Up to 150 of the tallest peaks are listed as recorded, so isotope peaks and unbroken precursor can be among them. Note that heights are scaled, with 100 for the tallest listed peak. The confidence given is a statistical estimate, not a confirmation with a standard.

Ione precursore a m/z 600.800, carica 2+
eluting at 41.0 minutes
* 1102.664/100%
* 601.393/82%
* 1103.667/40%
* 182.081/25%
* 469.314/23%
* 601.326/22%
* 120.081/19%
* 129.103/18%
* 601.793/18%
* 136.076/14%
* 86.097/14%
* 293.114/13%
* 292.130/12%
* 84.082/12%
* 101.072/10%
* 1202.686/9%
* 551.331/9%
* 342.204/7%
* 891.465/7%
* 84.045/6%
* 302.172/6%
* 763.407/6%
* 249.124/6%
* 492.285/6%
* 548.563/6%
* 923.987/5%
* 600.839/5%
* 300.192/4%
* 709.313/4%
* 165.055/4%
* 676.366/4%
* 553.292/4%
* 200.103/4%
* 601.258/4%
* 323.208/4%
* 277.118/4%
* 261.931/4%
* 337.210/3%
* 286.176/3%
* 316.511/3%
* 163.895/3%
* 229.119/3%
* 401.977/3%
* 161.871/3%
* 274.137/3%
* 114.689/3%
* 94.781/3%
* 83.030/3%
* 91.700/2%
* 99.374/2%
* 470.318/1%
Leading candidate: KLYSPSSQQY [confident]
Elemental formula: C54H81N13O18; Intensity explained: 23%; Backbone bonds with an ion: 5 of 9; Taxon: Homo sapiens
Fragment assignments:
182.081  y1
136.076  imm. Y
86.097  imm. L/I
293.114  y2-NH3
292.130  y2-H2O
84.082  imm. K-NH3
101.072  imm. Q
891.465  b8
84.045  imm. Q-NH3
763.407  b7
492.285  b4
709.313  y6
676.366  b6

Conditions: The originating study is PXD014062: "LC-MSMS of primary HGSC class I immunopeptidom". The specimen is from Homo sapiens. The sample: material: ovarian tumor tissue; clinical group: high-grade serous ovarian carcinoma; extract: MHC class I immunoprecipitated peptides (W6/32). The peptides were measured without protease digestion. Instrument for these spectra: Q Exactive HF.